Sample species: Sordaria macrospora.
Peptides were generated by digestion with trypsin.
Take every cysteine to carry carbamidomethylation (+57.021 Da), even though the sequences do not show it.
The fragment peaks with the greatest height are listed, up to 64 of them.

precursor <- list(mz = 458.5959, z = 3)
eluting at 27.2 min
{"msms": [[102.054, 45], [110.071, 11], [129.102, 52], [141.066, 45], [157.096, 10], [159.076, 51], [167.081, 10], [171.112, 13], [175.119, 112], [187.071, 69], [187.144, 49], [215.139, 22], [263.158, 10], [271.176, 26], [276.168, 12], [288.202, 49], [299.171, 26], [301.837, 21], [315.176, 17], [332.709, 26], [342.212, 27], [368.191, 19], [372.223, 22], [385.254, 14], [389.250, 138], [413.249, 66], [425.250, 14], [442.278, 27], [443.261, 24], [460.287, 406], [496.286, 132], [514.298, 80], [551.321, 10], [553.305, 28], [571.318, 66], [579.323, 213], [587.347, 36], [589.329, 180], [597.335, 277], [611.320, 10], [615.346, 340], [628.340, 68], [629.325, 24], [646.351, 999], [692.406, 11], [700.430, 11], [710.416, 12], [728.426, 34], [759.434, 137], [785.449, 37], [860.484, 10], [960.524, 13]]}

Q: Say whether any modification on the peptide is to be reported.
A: Negative.

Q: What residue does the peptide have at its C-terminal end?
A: Arginine, R.

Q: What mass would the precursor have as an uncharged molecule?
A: The m/z less the proton mass (1.00728), all multiplied by 3, is 1372.766 Da.

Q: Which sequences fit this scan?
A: KGGVATTLGEATLR
Estimated confidence: very high
Alternative assignments: nothing close

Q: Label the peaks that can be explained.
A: 102.054: imm(E), 129.102: internal GV-CO, 157.096: internal GV, 159.076: internal GE-CO, 171.112: internal VA, 175.119: y1, 187.071: internal GE, 187.144: internal TL-CO, 215.139: internal TL, 271.176: y2-NH3, 288.202: y2, 299.171: b7-H2O(2+), 342.212: b4, 372.223: y3-NH3, 385.254: a5, 389.250: y3, 413.249: b5, 442.278: y4-H2O, 443.261: y4-NH3, 460.287: y4, 496.286: b6-H2O, 514.298: b6, 571.318: y5-H2O, 587.347: a7, 589.329: y5, 597.335: b7-H2O, 615.346: b7, 628.340: y6-H2O, 629.325: y6-NH3, 646.351: y6, 700.430: a8, 710.416: b8-H2O, 728.426: b8, 759.434: y7, 785.449: b9, 860.484: y8